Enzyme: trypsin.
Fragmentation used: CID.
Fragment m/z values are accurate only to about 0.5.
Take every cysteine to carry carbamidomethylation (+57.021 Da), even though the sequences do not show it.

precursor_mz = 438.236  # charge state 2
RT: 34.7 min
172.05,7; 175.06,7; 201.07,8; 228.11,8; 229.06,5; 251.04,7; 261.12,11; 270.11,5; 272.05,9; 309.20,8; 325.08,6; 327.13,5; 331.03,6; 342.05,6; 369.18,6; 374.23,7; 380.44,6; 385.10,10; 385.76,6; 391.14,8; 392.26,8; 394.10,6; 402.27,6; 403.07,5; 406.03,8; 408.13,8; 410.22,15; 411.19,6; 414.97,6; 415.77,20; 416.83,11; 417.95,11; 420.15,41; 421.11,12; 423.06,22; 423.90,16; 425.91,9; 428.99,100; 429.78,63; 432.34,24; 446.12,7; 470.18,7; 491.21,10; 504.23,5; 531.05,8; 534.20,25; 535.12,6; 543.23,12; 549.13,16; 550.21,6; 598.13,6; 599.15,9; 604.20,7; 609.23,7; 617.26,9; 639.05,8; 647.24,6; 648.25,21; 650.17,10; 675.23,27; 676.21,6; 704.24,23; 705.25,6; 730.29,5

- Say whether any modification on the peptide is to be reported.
  No, there is none to report.

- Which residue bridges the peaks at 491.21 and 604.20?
  A gap of 112.99 fits leucine or isoleucine (L/I), residue mass 113.08.

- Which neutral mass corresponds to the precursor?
  The calculation (m/z − 1.00728) × 2 returns 874.457 Da.

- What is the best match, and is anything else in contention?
  AEAIAAAMK
Conf.: confident
Runners-up: n/a

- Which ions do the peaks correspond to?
  b2: 201.07
b3: 272.05
b4: 385.10
y4: 420.15
y4 13C: 421.11
prec-H2O²⁺: 428.99
y5: 491.21
y6: 604.20
y7: 675.23
y7 13C: 676.21

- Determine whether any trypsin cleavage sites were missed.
  Missed cleavages: none.

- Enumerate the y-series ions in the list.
  y4, y5, y6 and y7.